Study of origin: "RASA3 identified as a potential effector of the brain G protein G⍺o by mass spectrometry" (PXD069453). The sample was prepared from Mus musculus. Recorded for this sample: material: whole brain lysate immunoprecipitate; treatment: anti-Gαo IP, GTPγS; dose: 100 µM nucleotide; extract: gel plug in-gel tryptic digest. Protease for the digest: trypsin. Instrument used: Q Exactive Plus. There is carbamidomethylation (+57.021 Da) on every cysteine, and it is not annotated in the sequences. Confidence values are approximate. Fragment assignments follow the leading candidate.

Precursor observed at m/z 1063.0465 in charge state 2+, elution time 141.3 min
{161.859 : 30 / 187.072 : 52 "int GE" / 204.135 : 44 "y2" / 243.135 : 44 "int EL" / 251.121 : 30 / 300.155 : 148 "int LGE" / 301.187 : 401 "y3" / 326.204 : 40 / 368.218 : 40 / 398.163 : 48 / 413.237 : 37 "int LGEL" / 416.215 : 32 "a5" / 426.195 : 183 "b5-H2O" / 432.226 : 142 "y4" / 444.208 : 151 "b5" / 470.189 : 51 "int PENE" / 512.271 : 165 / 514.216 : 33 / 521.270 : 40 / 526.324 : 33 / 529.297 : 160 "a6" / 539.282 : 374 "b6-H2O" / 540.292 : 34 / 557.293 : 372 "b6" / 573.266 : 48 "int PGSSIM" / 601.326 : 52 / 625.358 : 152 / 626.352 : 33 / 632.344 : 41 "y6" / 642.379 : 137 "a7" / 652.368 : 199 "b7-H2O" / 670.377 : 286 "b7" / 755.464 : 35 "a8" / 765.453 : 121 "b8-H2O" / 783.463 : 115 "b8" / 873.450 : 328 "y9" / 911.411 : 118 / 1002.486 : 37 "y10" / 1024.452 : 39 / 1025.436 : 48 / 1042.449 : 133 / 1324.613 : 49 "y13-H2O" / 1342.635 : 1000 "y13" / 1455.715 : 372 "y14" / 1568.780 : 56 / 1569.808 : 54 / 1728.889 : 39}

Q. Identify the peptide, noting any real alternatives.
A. SGLGELILPENEPGSSIMPGK (confidence 99%)

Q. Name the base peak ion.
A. You are looking at y13 at m/z 1342.635, which corresponds to the last 13 residues (PENEPGSSIMPGK), charge 1+.

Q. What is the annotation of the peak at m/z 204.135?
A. m/z 204.135 is due to y2, that is, the last 2 residues (GK), charge 1+.

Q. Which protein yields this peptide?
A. Fumarate hydratase, mitochondrial (Fh, P97807), residues 348 to 368.

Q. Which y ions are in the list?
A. y2, y3, y4, y6, y9, y10, y13 and y14.